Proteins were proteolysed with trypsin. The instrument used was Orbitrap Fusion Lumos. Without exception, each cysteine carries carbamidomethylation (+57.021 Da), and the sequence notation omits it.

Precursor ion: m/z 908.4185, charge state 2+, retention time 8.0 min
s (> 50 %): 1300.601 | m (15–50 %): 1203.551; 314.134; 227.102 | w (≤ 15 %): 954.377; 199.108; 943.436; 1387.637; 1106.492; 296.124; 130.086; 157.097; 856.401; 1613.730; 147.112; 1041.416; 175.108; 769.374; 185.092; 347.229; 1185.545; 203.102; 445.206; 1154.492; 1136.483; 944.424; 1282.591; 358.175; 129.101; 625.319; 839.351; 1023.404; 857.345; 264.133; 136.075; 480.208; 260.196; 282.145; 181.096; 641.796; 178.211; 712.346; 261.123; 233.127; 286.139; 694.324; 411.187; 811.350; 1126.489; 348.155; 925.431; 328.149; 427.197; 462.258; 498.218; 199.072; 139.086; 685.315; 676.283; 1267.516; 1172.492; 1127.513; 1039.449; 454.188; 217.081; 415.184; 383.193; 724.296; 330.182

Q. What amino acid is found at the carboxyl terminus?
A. That is lysine (K).

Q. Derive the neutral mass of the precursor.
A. A neutral mass of 1814.822 Da follows from (m/z − 1.00728) × 2.

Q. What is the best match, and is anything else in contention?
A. TTPESPPYSSGSYDSIK
Assignment confidence: very high
Could also be: none

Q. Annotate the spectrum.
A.
1300.601 y(12)
1203.551 y(11)
314.134 internal-PES
227.102 internal-PE
199.108 internal-TP
943.436 y(9)
1387.637 y(13)
1106.492 y(10)
296.124 internal-PES-H2O
130.086 y(1)-NH3
856.401 y(8)
1613.730 y(15)
147.112 y(1)
175.108 a(2)
769.374 y(7)
185.092 b(2)-H2O
347.229 y(3)
1185.545 y(11)-H2O
203.102 b(2)
445.206 internal-SPPY
1282.591 y(12)-H2O
358.175 internal-PPY
129.101 y(1)-H2O
625.319 y(5)
136.075 Imm-Y
260.196 y(2)
282.145 b(3)-H2O
181.096 internal-TP-H2O
641.796 y(12)-H2O²⁺
712.346 y(6)
261.123 internal-PY
233.127 internal-PY-CO
694.324 y(13)²⁺
411.187 b(4)-H2O
348.155 internal-PYS
925.431 y(9)-H2O
328.149 internal-TPE
462.258 y(4)
498.218 b(5)-H2O
199.072 internal-ES-H2O
685.315 y(13)-H2O²⁺
217.081 internal-ES
415.184 internal-TPES